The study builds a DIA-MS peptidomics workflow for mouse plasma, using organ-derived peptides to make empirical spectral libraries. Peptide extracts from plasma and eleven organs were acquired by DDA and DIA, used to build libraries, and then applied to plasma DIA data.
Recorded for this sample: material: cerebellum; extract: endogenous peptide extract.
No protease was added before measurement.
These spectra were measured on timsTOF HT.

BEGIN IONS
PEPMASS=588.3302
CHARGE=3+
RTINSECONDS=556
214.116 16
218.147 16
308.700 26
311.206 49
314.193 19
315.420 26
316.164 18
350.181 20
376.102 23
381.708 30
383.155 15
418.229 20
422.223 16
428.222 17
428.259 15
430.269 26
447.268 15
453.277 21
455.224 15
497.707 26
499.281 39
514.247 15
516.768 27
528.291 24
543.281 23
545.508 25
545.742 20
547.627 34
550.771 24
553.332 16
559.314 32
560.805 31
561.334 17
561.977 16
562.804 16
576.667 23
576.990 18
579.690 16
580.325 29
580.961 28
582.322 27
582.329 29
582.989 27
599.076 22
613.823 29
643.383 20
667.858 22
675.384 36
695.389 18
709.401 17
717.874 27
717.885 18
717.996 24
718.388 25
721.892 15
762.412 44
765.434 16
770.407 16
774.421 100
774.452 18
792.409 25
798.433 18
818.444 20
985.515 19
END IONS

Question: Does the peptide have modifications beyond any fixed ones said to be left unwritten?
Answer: No modification to report.

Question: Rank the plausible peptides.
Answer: SKLTNVATSVSNKSQAK
Estimated probability: 0.99
Also possible: none found

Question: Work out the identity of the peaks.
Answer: y2 218.147; b3-H2O 311.206; y7++ 381.708; b4 430.269; y10-NH3++ 516.768; y16+++ 559.314; y11++ 560.805; y5 561.334; p-H2O+++ 582.322; b6 643.383; y6 675.384; y14++ 717.885; y14++ 13C 718.388; y7 762.412; y15++ 774.421; b8-NH3 798.433